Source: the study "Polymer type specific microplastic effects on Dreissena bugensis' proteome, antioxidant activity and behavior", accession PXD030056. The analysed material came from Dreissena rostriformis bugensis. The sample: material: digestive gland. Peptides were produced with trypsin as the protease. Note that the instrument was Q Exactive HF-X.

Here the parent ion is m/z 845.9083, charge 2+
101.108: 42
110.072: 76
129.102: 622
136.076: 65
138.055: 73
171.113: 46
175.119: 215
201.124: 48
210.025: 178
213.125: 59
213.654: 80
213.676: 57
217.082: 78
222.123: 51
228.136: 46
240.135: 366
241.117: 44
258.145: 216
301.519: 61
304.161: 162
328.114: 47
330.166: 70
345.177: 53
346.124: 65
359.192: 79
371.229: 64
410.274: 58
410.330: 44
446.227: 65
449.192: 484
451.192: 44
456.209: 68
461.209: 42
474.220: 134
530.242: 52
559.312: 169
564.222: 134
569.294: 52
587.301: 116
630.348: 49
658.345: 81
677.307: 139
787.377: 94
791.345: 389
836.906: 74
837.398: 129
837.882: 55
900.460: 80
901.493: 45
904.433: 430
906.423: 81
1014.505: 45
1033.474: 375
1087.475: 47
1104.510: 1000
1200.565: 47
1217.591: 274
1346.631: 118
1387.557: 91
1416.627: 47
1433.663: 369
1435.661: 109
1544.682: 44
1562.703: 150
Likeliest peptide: KESEIAELNLDNC(+57.02)R, very strong, 99%
PTMs: carbamidomethylation on C13
Formula: C68H115N21O27S
Precursor error: +1.7 ppm
Bonds covered: 12 of 13
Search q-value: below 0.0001
Observed mass: 1689.802 Da
Explained peaks:
a1 101.108
y1 175.119
internal-ES 217.082
internal-LN 228.136
b2-18 240.135
b2-17 241.117
b2 258.145
internal-ESE-18 328.114
internal-SEI 330.166
b3 345.177
internal-ESE 346.124
a4 446.227
y3 449.192
b4-18 456.209
b4 474.220
a5 559.312
y4 564.222
b5-18 569.294
b5 587.301
a6 630.348
b6 658.345
y5 677.307
b7 787.377
y6 791.345
prec-18^2+ 836.906
prec-17^2+ 837.398
b8 900.460
y7 904.433
b9 1014.505
y8 1033.474
y9-17 1087.475
y9 1104.510
y10-17 1200.565
y10 1217.591
y11 1346.631
y12-17 1416.627
y12 1433.663
y13-18 1544.682
y13 1562.703